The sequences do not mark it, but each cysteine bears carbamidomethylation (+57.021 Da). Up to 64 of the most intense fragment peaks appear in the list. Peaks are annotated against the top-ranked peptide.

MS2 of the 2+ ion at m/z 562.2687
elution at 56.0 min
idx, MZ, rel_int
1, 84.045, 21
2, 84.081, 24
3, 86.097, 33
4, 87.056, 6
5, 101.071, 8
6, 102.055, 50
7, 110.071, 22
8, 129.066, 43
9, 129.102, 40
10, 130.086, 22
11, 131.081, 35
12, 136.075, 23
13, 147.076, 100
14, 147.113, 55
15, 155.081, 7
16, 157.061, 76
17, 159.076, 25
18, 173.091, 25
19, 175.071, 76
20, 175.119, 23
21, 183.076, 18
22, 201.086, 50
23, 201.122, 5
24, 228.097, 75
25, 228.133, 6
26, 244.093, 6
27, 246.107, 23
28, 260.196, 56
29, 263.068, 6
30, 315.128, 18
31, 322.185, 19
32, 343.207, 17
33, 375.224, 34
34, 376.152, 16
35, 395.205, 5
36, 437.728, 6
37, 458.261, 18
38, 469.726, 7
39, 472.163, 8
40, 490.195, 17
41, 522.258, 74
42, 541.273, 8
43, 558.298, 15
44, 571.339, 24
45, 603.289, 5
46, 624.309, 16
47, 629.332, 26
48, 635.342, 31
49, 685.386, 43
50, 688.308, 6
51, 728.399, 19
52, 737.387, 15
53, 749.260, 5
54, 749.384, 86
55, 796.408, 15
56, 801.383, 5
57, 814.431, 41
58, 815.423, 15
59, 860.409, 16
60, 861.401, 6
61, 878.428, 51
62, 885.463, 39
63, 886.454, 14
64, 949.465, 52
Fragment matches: y1 at 147.113, y2 at 260.196, y3 at 375.224, y4 at 522.258, y5 at 635.342, y6 at 749.384, y7 at 878.428, y8 at 949.465, b2 at 175.071, b3 at 246.107, y1-H2O at 129.102, y1-NH3 at 130.086, y4-CH4SO at 458.261, y6-CH4SO at 685.386, y7-CH4SO at 814.431, y7-H2O at 860.409, y7-NH3 at 861.401, y8-CH4SO at 885.463, b2-H2O at 157.061, b3-H2O at 228.097, b5-NH3 at 472.163, a2 at 147.076, internal SA-CO at 131.081, internal SA at 159.076, internal AE-CO at 173.091, internal AE-H2O at 183.076, internal AE at 201.086, internal NI at 228.133, internal EN at 244.093, internal M(ox)D at 263.068, internal AEN at 315.128, internal IM(ox)D at 376.152, internal NIM(ox)D at 490.195, imm(E-H2O) at 84.045, imm(K-NH3) at 84.081, imm(L/I) at 86.097, imm(N) at 87.056, imm(E) at 102.055
ID: SSAENIM(ox)DLK, probability 0.99
Molecular formula: C45H78N12O19S
Share of listed intensity explained: 79%
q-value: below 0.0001
Observed mass: 1122.523 Da
Order taken from the database: none

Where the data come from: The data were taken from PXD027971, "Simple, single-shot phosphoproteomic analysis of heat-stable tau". Organisms in this study: Macaca mulatta and Rattus norvegicus. The proteins underwent trypsin digestion. Instrument for these spectra: Q Exactive.